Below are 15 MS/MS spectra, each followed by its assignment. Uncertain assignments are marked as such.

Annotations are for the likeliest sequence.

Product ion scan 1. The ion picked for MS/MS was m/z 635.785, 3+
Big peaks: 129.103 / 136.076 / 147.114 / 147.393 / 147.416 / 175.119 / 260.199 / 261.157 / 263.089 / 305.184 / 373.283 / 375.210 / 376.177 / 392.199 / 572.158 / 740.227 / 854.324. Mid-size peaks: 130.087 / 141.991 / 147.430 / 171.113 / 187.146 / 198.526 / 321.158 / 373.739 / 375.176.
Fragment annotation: -
Leading candidate: no peptide assigned

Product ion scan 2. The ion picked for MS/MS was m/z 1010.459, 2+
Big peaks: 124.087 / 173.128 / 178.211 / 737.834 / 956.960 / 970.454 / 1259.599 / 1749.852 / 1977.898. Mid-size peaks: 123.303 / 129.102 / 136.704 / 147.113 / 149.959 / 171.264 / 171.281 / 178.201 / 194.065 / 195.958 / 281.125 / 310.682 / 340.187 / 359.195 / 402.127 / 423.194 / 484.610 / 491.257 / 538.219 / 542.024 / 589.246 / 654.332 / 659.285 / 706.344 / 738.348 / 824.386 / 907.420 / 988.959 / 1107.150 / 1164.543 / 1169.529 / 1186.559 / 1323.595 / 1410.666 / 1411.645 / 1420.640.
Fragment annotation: -
Leading candidate: no reliable match

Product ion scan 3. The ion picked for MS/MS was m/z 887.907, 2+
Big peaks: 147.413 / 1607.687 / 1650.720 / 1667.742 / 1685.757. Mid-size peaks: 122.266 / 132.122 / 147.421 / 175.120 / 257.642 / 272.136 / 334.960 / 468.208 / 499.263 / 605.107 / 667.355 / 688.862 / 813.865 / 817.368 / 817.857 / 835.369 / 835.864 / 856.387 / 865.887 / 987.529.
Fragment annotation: -
Leading candidate: none found

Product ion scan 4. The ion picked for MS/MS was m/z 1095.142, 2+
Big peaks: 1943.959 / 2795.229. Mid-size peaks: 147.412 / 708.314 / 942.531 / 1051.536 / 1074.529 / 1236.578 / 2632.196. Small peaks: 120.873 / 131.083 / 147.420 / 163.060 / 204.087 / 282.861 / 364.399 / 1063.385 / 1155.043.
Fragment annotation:
- y8, 942.531
Leading candidate: LLLQHSVKLNTLPQNKTNK (50%)

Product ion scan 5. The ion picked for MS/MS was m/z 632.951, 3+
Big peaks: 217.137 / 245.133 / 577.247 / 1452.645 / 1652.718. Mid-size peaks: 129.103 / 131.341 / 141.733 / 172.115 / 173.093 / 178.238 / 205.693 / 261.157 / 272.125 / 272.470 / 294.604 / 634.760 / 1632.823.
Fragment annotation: -
Leading candidate: no confident match

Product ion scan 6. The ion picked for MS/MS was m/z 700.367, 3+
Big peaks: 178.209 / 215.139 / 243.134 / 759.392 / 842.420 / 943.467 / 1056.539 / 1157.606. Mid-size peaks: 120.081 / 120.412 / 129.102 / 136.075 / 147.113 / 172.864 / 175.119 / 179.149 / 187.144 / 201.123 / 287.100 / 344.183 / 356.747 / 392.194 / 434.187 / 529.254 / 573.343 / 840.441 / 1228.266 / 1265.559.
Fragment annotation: -
Leading candidate: no confident match

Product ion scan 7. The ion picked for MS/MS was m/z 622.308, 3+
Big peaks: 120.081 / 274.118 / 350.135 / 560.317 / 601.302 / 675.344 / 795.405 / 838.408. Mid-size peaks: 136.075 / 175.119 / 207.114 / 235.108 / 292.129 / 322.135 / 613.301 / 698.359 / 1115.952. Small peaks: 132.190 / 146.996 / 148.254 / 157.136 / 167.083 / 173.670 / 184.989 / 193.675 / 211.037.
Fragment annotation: -
Leading candidate: no confident match

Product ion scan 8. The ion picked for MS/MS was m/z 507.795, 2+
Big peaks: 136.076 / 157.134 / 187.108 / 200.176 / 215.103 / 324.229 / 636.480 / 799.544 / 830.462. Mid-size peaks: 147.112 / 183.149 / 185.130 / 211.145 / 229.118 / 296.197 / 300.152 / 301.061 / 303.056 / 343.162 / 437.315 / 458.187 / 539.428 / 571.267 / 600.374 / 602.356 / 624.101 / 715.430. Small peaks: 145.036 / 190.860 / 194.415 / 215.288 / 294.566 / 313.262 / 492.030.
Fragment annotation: -
Leading candidate: unknown

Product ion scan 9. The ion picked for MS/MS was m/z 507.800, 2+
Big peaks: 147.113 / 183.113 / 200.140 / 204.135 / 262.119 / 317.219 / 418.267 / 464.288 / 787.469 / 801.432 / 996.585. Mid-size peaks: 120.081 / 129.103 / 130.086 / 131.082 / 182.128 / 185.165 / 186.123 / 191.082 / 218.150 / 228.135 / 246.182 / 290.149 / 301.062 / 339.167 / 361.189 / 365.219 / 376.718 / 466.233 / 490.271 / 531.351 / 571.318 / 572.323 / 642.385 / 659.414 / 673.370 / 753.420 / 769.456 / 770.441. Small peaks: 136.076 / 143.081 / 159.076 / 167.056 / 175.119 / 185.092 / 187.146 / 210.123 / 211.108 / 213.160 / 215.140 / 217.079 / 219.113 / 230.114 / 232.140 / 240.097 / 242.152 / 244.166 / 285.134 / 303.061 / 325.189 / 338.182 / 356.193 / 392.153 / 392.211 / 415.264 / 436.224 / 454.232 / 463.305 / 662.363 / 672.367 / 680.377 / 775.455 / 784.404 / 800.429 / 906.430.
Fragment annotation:
- y1, 147.113
- y2, 204.135
- y3, 317.219
- y4, 418.267
- y5, 531.351
- y6, 659.414
- y7, 787.469
- b2, 228.135
- b3, 356.193
- y1-H2O, 129.103
- y1-NH3, 130.086
- y2-H2O, 186.123
- y6-NH3, 642.385
- y7-H2O, 769.456
- y7-NH3, 770.441
- b2-H2O, 210.123
- b2-NH3, 211.108
- b3-H2O, 338.182
- b3-NH3, 339.167
- b6-H2O, 680.377
- a2, 200.140
Leading candidate: QVQQITLGK (99%)

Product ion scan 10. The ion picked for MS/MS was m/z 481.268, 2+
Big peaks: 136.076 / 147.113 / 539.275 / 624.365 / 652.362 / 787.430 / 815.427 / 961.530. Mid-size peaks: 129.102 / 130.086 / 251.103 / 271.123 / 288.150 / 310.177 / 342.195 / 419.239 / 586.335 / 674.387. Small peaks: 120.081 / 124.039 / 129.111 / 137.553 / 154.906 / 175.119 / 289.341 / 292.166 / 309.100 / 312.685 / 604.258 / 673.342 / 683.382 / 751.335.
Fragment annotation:
- y1, 147.113
- y2, 310.177
- y6, 674.387
- b2, 288.150
- b5, 539.275
- b6, 652.362
- b7, 815.427
- y1-H2O, 129.102
- y1-NH3, 130.086
- y2-H2O, 292.166
- b2-NH3, 271.123
- a6, 624.365
- a7, 787.430
- parent, 961.530
- imm Y, 136.076
Leading candidate: MRPPGIYK (65%)

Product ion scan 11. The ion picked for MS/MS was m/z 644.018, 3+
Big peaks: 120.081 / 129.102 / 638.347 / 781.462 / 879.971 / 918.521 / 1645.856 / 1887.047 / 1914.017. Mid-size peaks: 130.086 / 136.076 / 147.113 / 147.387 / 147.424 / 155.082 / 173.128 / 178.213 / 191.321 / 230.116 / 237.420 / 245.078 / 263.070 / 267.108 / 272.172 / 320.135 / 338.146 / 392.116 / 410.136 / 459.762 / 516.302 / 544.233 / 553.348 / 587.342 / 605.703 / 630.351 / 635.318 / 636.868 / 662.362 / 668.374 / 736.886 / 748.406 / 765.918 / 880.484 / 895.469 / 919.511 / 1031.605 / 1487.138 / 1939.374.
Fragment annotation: -
Leading candidate: none found

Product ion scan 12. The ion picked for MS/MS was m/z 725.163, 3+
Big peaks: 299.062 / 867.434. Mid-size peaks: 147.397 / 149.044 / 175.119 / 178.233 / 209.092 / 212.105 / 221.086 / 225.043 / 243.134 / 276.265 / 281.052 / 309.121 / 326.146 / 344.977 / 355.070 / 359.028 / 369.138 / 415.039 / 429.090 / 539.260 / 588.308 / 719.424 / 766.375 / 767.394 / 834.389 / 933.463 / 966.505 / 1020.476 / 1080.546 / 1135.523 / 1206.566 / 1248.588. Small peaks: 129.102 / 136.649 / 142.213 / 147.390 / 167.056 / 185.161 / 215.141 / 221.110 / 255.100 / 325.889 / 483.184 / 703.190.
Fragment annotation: -
Leading candidate: none found

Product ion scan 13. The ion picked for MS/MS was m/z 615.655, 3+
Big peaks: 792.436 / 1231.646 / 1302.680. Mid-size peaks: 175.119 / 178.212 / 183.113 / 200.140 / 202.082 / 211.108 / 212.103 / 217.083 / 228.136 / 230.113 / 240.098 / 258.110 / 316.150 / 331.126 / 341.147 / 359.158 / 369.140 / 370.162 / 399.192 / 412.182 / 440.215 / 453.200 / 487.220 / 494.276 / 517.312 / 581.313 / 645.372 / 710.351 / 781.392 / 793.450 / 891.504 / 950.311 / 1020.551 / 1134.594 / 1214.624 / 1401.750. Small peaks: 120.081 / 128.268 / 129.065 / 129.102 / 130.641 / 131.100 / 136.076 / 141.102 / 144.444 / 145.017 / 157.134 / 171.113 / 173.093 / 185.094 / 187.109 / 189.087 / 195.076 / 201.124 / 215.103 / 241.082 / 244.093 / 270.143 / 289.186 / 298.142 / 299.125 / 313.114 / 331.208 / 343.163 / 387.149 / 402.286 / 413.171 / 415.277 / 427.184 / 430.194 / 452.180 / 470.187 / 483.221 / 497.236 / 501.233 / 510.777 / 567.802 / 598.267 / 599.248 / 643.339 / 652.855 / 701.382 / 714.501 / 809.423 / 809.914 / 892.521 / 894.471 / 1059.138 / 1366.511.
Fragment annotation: -
Leading candidate: no confident match

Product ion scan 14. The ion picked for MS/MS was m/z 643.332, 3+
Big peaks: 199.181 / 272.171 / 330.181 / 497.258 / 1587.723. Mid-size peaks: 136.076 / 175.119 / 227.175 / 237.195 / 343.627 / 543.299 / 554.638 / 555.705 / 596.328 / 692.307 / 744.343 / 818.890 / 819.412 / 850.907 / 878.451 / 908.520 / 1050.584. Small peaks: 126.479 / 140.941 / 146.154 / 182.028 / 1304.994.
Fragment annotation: -
Leading candidate: unknown

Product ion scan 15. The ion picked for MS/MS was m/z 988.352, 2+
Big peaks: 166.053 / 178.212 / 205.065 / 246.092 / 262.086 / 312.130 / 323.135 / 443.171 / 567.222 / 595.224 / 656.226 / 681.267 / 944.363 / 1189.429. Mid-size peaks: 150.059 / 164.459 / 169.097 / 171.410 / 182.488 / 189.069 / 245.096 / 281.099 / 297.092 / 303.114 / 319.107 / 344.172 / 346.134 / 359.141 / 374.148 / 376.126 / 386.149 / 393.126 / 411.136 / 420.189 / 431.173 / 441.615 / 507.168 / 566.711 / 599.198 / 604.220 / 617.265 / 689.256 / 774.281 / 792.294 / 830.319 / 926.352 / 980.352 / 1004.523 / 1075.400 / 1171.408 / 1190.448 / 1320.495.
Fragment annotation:
- y1, 166.053
- y2, 297.092
- y4, 411.136
- y6, 599.198
- y7, 656.226
- b8, 830.319
- b10, 944.363
- b11, 1075.400
- b13, 1189.429
- b14, 1320.495
- y4-H2O, 393.126
- b3-H2O, 323.135
- b4-H2O, 420.189
- b5-H2O, 567.222
- b7-H2O, 681.267
- b10-H2O, 926.352
- internal-GM, 189.069
- internal-M[+15.9949]G, 205.065
- internal-PM[+15.9949], 245.096
- internal-GGM, 246.092
- internal-M[+15.9949]GG, 262.086
- internal-GGMG, 303.114
- internal-NPM[+15.9949], 359.141
Leading candidate: EPNPM[+15.9949]GGMGGMGGMGGMGGMM[+15.9949] (50%) or EPNPM[+15.9949]GGMGGMGGMGGMGGM[+15.9949]M (30%)
The site of the modification is ambiguous.

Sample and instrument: Species listed for the study: Spodoptera frugiperda and Trichoplusia ni. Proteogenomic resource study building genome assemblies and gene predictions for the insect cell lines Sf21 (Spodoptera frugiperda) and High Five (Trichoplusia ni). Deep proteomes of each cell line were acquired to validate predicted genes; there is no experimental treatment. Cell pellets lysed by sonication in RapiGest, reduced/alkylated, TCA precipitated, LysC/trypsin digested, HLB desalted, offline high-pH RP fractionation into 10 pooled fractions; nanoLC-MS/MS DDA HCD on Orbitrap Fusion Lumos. Protease used: trypsin. Note that fragments of known charge are reported as if singly charged.